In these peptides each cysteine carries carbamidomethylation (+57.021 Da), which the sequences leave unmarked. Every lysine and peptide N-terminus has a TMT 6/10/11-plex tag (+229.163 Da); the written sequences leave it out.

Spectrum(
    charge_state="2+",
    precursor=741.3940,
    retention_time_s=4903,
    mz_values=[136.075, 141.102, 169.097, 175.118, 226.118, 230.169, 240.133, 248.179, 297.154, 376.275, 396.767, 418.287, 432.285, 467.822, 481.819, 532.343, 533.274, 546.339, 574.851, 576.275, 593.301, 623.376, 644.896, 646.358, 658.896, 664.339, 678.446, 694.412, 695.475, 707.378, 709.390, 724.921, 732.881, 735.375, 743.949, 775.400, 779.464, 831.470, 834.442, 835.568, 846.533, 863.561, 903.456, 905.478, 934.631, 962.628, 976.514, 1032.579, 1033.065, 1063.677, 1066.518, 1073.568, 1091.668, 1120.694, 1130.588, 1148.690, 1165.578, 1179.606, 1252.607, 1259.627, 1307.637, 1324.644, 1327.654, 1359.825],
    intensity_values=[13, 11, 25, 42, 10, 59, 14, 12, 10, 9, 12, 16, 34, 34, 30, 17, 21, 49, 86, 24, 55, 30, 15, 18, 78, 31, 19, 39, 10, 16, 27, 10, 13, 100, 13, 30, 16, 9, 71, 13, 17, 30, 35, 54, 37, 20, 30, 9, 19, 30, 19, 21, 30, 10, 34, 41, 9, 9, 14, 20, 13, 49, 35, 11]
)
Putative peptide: SSELEQYLQR
Match probability: 90%
Runners-up: n/a
Mods: only the fixed ones | Calculated mass: 1480.7725 Da | Error: +0.7 ppm | Share of listed intensity explained: 16% | Protein: PH domain-containing protein (SWAP70, A0ABI7Y772) | Residues: 409-418 | Order not fixed by the main ion series: S2-E3
Peaks accounted for:
- 230.169: tag ion
- 175.118: y1
- 903.456: b6
- 775.400: b5
- 533.274: b3
- 1066.518: b7
- 646.358: b4
- 707.378: y5
- 136.075: imm(Y)
- 732.881: parent-NH3(2+)
- 1179.606: b8
- 1165.578: y9

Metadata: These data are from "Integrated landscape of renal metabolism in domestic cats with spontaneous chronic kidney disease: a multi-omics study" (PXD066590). Sampled organism(s): Felis catus. The sample: material: kidney medulla. Proteolysis: trypsin. MS/MS acquired on Orbitrap Fusion Lumos.